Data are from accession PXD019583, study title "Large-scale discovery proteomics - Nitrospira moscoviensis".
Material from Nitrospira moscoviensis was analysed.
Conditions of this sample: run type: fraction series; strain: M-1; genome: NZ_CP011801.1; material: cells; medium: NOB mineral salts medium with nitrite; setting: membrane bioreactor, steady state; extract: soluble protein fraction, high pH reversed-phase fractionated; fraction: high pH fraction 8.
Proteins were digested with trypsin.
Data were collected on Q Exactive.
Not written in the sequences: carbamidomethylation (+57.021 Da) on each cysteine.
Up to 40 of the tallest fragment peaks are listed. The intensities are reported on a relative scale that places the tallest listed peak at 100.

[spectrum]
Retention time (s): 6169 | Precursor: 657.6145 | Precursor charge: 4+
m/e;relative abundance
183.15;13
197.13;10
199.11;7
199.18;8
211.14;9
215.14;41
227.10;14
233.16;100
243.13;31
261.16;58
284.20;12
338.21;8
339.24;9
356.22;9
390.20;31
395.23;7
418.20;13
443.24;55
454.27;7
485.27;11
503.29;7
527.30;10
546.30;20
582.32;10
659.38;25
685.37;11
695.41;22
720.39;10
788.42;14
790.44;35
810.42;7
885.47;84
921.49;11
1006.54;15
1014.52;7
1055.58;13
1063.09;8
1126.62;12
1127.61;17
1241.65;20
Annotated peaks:
418.20 y3 +QDR
546.30 y4 +K
659.38 y5 +L
788.42 y6 +E
885.47 y7 +P
443.24 y7++
1055.58 y9 +GL
1126.62 y10 +A
1241.65 y11 +D
685.37 y12++ +K
790.44 y14++ +PL
527.30 y14+++
921.49 y16++ +FD
1006.54 y18++ +GI
1063.09 y19++ +L
261.16 b2 +FL
390.20 b3 +E
503.29 b4 +I
485.27 b4-H2O
1127.61 b10-H2O
233.16 a2
183.15 internal PL-CO
199.11 internal PE-CO
211.14 internal PL
215.14 internal LE-CO
227.10 internal PE
243.13 internal LE
284.20 internal ILG
338.21 internal LEI-H2O
339.24 internal PLK
356.22 internal LEI
454.27 internal DPLK
582.32 internal PLKDAG
Match: FLEILGIFDPLKDAGLPELKQDR (0.99)
Mods: none
Elemental formula: C122H195N29O35
Calculated mass: 2626.4370 Da
Explained intensity: 91%
Source protein: Small ribosomal subunit protein bS16 (rpsP, A0A0K2GGK0)
Organism: Nitrospira moscoviensis
Order not shown by the fragments: F1-L2, G6-I7, F8-D9, P10-L11, G15-L16, Q21-R23